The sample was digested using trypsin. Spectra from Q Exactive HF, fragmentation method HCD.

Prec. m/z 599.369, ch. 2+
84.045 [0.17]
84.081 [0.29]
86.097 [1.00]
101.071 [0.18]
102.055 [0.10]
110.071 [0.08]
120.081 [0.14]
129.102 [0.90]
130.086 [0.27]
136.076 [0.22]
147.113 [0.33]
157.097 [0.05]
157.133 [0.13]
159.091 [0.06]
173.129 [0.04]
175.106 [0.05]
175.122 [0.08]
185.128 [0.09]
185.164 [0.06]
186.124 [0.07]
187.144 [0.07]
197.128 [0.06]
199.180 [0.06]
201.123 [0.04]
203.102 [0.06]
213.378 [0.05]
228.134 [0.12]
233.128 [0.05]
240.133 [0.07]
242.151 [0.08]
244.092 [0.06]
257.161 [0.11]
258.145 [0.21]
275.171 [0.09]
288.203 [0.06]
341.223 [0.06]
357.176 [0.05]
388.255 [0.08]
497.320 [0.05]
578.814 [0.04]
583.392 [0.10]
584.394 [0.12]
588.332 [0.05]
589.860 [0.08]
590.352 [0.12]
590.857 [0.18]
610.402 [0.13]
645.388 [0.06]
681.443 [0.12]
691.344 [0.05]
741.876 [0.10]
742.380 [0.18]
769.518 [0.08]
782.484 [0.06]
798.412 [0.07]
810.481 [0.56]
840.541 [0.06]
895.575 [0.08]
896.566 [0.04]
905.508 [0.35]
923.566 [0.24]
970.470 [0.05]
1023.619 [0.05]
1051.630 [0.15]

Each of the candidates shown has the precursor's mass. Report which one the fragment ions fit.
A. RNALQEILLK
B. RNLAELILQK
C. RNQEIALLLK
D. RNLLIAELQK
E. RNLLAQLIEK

D, sequence RNLLIAELQK. Compare the matched b and y ions: 2 for A, 6 for B, 2 for C, 11 for D and 3 for E.

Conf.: near certain, 99%
Marked peaks: Imm-E-H2O at 84.045, Imm-K-NH3 at 84.081, Imm-L/I at 86.097, Imm-Q at 101.071, Imm-E at 102.055, y1-H2O at 129.102, y1-NH3 at 130.086, y1 at 147.113, internal IA-CO at 157.133, internal IA at 185.128, internal NL at 228.134, internal LQ at 242.151, y2-H2O at 257.161, y2-NH3 at 258.145, y2 at 275.171, b6^2+ at 341.223, y3 at 388.255, b4 at 497.320, y5 at 588.332, p-NH3^2+ at 590.857, b5 at 610.402, b6 at 681.443, a7 at 782.484, b7 at 810.481, a8 at 895.575, b8 at 923.566, y9-H2O at 1023.619, b9 at 1051.630